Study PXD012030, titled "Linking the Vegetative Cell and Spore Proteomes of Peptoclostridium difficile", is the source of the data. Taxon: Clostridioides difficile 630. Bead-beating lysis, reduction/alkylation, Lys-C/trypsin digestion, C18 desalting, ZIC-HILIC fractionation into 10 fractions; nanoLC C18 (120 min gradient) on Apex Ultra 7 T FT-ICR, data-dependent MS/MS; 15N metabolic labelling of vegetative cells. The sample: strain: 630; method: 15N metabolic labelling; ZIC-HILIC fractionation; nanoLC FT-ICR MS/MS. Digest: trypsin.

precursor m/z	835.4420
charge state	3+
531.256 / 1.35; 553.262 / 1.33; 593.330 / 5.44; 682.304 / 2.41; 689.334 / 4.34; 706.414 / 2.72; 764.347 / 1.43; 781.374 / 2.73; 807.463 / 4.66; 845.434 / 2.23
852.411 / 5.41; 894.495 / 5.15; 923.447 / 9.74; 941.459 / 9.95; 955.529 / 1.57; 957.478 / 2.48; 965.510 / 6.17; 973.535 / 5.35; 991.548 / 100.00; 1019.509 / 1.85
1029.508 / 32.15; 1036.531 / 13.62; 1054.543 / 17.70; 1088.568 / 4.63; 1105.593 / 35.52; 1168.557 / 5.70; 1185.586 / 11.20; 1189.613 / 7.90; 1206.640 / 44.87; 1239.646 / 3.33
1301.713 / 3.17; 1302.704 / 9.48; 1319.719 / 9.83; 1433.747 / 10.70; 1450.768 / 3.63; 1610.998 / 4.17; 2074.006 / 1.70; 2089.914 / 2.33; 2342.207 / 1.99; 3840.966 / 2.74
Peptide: EVLNDEVAALMLTNPSTLGLFEK
Estimated confidence: 90%
Mods: none
Molecular formula: C111H182N26O37S
Calculated monoisotopic mass: 2503.2880 Da
Precursor mass error: +6.5 ppm
Bond coverage: 10 of 22
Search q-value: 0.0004
Source protein: Probable glycine dehydrogenase (decarboxylating) subunit 2 (gcvPB, Q186L4)
Neutral mass: 2503.304 Da
Fragment ions: y5 at 593.330 | y6 at 706.414 | y7 at 807.463 | y8 at 894.495 | y9 at 991.548 | y10 at 1105.593 | y11 at 1206.640 | y12 at 1319.719 | y13 at 1450.768 | b9 at 941.459 | b10 at 1054.543 | b11 at 1185.586 | y9-H2O at 973.535 | y10-NH3 at 1088.568 | y11-NH3 at 1189.613 | y12-H2O at 1301.713 | y12-NH3 at 1302.704 | y13-NH3 at 1433.747 | b5-H2O at 553.262 | b6-H2O at 682.304 | b7-H2O at 781.374 | b8-H2O at 852.411 | b9-H2O at 923.447 | b10-H2O at 1036.531 | b11-NH3 at 1168.557